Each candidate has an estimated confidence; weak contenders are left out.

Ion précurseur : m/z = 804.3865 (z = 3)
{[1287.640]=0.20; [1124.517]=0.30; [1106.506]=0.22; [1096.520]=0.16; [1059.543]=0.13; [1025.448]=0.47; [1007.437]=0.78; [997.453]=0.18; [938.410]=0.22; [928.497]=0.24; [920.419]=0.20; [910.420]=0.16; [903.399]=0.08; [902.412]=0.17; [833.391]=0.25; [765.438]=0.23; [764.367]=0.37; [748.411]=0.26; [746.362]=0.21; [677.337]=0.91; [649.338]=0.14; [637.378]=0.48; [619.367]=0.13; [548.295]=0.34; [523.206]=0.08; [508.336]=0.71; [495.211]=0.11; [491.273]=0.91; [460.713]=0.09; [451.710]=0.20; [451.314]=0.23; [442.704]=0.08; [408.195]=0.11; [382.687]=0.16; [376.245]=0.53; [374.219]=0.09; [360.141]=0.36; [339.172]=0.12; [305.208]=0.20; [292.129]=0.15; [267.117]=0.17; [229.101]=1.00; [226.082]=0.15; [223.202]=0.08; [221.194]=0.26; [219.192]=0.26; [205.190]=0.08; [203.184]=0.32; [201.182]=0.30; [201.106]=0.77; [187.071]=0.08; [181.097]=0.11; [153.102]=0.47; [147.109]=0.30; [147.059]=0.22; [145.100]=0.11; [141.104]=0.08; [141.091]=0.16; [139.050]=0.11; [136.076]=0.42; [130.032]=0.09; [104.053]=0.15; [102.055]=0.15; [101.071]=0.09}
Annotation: 229.10 [int(PM)]; 491.27 [b2]; 677.34 [b4]; 1007.44 [b7-H2O]; 201.11 [int(PM-CO)]; 508.34 [y2]; 376.25 [b1]; 637.38 [y3]; 1025.45 [b7]; 136.08 [imm. Y]; 764.37 [b5]; 360.14 [int(PMM)]; 548.30 [b3]; 1124.52 [b8]; 748.41 [y4-NH3]; 928.50 [y5]; 451.31 [y1]; 765.44 [y4]; 1106.51 [b8-H2O]; 938.41 [b6]; 746.36 [b5-H2O]; 1287.64 [y8]; 305.21 [cleaved tag]; 997.45 [a7]; 910.42 [a6]; 1096.52 [a8]; 292.13 [int(YQ)]; 104.05 [imm. M]; 102.06 [imm. E]; 649.34 [a4]; 619.37 [y3-H2O]; 1059.54 [y6]; 374.22 [y4-H2O²⁺]; 101.07 [imm. Q]; 187.07 [int(GE)]
What it could be:
1) [iTRAQ8plex]-ADGESC[Propionamide]SVPMMYQEGK[iTRAQ8plex] | 90%
Mods: an iTRAQ 8-plex tag on the N-terminus, propionamide on C6 and an iTRAQ 8-plex tag on K16 | Molecular formula: C87[13C]14H163N25[15N]2O34S3 | Error: -2.1 ppm | Bonds covered: 14 of 15 | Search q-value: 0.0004 | Taxon: Capra hircus | Measured neutral mass: 2410.138 Da | Order not shown by the fragments: P9-M10

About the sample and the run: Taxonomy: Capra hircus. The sample: strain: Anhui white goat; material: ovary; itraq mix: prepubertal and pubertal ovaries. The sample was digested using trypsin. The spectra were recorded on Q Exactive HF.